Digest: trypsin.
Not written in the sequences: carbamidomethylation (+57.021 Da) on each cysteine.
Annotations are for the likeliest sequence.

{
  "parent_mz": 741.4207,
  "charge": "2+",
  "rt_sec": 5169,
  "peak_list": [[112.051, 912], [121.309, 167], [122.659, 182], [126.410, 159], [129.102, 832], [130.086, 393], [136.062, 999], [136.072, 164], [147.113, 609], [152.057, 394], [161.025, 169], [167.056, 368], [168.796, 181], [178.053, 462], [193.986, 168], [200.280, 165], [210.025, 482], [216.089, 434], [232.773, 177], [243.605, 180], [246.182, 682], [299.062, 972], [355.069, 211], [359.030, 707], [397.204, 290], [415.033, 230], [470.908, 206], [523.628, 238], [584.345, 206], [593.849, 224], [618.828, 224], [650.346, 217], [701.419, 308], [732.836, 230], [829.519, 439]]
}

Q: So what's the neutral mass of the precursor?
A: A neutral mass of 1480.827 Da follows from (m/z − 1.00728) × 2.

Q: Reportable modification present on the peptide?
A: Yes, it bears cyclisation to pyroglutamate on the N-terminus.

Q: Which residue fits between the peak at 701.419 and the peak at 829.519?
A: Subtraction gives 128.100, which matches the residue mass of lysine (K) (128.095).

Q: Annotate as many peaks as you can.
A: y1-H2O+ 129.102 | y2+ 246.182 | y1+ 147.113 | y7+ 829.519 | y1-NH3+ 130.086 | y6+ 701.419 | b4+ 397.204 | y10++ 593.849 | b11++ 618.828 | y5-H2O+ 584.345

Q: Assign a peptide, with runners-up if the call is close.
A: [Gln->pyro-Glu]-QAITQQKVEQVVK (0.99)

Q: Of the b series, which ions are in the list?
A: b4 and b11.